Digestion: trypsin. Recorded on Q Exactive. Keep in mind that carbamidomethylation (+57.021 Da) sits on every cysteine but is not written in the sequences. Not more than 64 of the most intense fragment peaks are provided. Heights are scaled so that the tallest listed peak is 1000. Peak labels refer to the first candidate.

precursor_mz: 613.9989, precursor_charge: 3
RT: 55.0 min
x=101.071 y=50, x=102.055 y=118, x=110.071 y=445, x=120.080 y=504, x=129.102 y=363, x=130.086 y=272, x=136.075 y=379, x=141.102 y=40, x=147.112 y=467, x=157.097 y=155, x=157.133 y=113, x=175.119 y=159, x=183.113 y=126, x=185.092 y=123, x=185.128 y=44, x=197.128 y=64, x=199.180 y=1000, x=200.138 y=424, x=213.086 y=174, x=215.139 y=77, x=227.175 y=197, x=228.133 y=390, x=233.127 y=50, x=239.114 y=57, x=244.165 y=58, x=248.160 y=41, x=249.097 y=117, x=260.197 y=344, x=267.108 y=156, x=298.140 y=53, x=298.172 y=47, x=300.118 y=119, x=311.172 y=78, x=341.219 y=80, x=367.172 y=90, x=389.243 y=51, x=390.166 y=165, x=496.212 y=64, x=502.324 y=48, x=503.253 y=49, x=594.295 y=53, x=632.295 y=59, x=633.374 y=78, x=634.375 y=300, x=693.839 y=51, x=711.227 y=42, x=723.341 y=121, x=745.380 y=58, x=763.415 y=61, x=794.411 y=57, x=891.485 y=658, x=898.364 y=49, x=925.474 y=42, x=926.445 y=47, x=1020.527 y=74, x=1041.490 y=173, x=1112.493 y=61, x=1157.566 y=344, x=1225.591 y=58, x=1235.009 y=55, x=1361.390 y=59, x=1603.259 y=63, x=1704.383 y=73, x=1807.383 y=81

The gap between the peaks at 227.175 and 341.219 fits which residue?
Between the peaks lies a gap of 114.044, matching asparagine (N), for which the residue mass is 114.043.

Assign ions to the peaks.
101.071,imm. Q
102.055,imm. E
110.071,imm. H
129.102,y1-H2O+
130.086,y1-NH3+
136.075,imm. Y
147.112,y1+
197.128,int IT-H2O
199.180,a2+
200.138,int IN-CO
215.139,int IT
227.175,b2+
228.133,int IN
239.114,int HE-CO
249.097,int HE-H2O
260.197,y2+
267.108,int HE
341.219,b3+
367.172,int TQH
389.243,y3+
390.166,int EPY
496.212,int TQHE
502.324,y4+
503.253,int PYEL
632.295,int PYELE
693.839,y11++
745.380,int PYELEL
891.485,y7+
1020.527,y8+
1157.566,y9+

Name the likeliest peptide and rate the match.
1) IINITQHEPYELELK | secure, 99%

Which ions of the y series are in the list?
y1, y2, y3, y4, y7, y8, y9 and y11.

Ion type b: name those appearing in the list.
b2 and b3.

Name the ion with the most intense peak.
The peak at m/z 199.180 is assigned to a2+, which represents the first 2 residues (II), charge 1+, minus CO.